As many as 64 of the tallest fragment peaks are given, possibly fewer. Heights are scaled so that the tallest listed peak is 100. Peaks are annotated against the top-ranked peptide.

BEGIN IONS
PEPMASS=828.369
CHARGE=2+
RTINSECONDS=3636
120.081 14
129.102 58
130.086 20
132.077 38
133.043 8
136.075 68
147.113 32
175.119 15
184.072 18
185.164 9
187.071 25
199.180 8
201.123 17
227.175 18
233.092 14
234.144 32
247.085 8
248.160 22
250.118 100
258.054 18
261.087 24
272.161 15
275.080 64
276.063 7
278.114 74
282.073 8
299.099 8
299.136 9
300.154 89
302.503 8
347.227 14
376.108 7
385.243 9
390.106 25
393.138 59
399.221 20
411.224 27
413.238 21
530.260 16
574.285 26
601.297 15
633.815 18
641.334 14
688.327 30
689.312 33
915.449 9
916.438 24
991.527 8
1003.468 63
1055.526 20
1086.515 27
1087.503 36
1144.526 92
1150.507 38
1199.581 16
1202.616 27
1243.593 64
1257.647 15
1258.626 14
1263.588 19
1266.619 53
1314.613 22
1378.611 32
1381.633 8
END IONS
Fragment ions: 147.113 y1 +K, 248.160 y2 +T, 411.224 y3 +Y, 574.285 y4 +Y, 689.312 y5 +D, 916.438 y7 +NI, 1003.468 y8 +S, 1150.507 y9 +M[Oxidation], 1263.588 y10 +I, 1378.611 y11 +D, 278.114 b2 +NY, 393.138 b3 +D, 129.102 y1-H2O, 130.086 y1-NH3, 1314.613 y11-CH4SO, 261.087 b2-NH3, 376.108 b3-NH3, 250.118 a2, 136.075 Imm-Y
Leading candidate: NYDIM[Oxidation]SNIDYYTK
Match probability: 99%
Other candidates: none
PTMs: oxidation on M5
Formula: C73H106N16O26S
Share of listed intensity explained: 42%
Bonds covered: 10 of 12
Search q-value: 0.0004
Species: Nasonia vitripennis
Precursor neutral mass: 1654.723 Da
Order not shown by the fragments: N1-Y2, N7-I8
Probably mixed in: GEIIVGGDNISAGYYK (2+, m/z 828.41): 187.071 b2, 300.154 b3, 413.238 b4, 530.260 y4, 601.297 y5, 688.327 y6, 915.449 y8, 1087.503 y10, 1144.526 y11, 1243.593 y12

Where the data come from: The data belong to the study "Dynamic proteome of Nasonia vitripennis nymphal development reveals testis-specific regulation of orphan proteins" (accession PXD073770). This sample is of Nasonia vitripennis origin. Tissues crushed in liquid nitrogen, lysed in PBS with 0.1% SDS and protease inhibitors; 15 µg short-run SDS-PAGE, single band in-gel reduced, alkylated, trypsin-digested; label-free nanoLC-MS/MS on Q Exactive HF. The enzyme used for digestion was trypsin. Acquisition instrument: Q Exactive HF.